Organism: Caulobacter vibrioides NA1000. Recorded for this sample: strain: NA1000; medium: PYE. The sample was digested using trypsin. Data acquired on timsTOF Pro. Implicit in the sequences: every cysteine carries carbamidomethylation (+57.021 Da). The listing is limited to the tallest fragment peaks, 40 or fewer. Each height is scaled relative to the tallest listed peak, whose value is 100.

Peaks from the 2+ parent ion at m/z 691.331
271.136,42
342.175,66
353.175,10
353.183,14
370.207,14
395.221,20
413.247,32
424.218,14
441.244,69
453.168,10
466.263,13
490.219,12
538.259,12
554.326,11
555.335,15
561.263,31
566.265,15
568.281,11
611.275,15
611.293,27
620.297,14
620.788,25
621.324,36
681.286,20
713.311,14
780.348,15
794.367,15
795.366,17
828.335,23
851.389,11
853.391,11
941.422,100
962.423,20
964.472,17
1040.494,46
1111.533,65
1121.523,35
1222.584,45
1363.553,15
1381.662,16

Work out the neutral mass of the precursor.
1380.647 Da = 2 × (m/z − 1.00728).

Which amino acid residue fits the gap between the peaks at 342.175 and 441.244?
The match is valine (V): gap 99.069, residue mass 99.068.

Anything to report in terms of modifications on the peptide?
None.

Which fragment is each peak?
713.311 y6
828.335 y7 +D
941.422 y8 +L
1040.494 y9 +V
1111.533 y10 +A
620.297 y11++ +Q
271.136 b3 +AAQ
342.175 b4 +A
441.244 b5 +V
554.326 b6 +L
1121.523 b11
561.263 b11++
611.293 y11-H2O++
424.218 b5-NH3
413.247 a5
1381.662 parent
370.207 internal AQAV

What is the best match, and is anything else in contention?
AAQAVLDAHEDIE
Estimated confidence: 99%

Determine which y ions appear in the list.
y6, y7, y8, y9, y10 and y11.

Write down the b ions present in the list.
b3, b4, b5, b6 and b11.